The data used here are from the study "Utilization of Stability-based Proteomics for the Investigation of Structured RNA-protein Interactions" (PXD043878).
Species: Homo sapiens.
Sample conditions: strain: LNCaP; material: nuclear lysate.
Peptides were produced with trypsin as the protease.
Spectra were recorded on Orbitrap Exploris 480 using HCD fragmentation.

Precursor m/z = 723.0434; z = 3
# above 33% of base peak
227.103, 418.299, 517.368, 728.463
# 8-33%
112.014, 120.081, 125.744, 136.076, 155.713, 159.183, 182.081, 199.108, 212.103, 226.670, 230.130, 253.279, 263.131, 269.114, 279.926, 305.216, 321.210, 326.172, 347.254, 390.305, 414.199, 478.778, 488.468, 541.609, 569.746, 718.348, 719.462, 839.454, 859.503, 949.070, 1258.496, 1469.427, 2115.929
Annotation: {"b2": 517.368, "internal PE": 227.103, "b1": 418.299, "b4": 728.463, "immonium Y": 136.076, "internal PEV": 326.172, "y1": 182.081, "internal PN": 212.103, "cleaved tag": 305.216, "y2": 269.114, "b5": 859.503, "a1": 390.305, "internal TP": 199.108, "internal VGEQ": 414.199}
Proposed peptides:
* (+304.21)-LVPNMTPEVVGEQVTSY (probable, 90%)
Mods: a TMTpro tag on the N-terminus
Theoretical neutral mass: 2166.1203 Da
Mass error: -5.5 ppm
Explained intensity: 62%
Protein match: Cytosolic non-specific dipeptidase (CNDP2, Q96KP4)
Residues: 344-360
Neutral mass: 2166.108 Da
Specificity: one end was not made by the enzyme